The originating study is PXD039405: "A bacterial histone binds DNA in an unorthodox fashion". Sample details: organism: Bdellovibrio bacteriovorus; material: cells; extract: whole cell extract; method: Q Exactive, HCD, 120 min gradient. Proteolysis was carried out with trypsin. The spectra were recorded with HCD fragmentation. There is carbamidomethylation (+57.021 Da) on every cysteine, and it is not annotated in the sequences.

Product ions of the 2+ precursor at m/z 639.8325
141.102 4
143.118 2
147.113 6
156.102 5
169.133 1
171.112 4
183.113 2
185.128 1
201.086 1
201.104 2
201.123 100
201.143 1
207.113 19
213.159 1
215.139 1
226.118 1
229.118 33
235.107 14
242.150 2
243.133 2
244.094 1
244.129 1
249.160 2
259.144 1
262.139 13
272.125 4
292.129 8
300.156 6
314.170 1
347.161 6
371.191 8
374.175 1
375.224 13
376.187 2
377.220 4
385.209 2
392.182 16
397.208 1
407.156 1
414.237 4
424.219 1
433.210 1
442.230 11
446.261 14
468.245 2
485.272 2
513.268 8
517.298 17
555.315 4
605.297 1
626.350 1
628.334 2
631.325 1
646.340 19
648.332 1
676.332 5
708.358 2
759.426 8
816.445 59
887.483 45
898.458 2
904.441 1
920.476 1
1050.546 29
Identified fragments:
| m/z | ion |
|---|---|
| 147.113 | y1+ +K |
| 262.139 | y2+ +D |
| 375.224 | y3+ +L |
| 446.261 | y4+ +A |
| 517.298 | y5+ +A |
| 646.340 | y6+ +E |
| 759.426 | y7+ +L |
| 816.445 | y8+ +G |
| 887.483 | y9+ +A |
| 1050.546 | y10+ +Y |
| 229.118 | b2+ +DI |
| 392.182 | b3+ +Y |
| 904.441 | b9+ |
| 244.129 | y2-H2O+ |
| 628.334 | y6-H2O+ |
| 374.175 | b3-H2O+ |
| 201.123 | a2+ |
| 631.325 | p-NH3++ |
| 143.118 | internal-GL-CO |
| 171.112 | internal-GL |
| 185.128 | internal-AL |
| 201.086 | internal-EA |
| 207.113 | internal-YA-CO |
| 215.139 | internal-LE-CO |
| 235.107 | internal-YA |
| 242.150 | internal-AGL |
| 243.133 | internal-LE |
| 272.125 | internal-EAA |
| 292.129 | internal-YAG |
| 300.156 | internal-GLE |
| 314.170 | internal-LEA |
| 371.191 | internal-AGLE |
| 385.209 | internal-LEAA |
Suggested sequence: DIYAGLEAALDK
Certainty: 99%
PTMs: none; Elemental formula: C57H91N13O20; Calculated monoisotopic mass: 1277.6503 Da; Precursor error: +0.1 ppm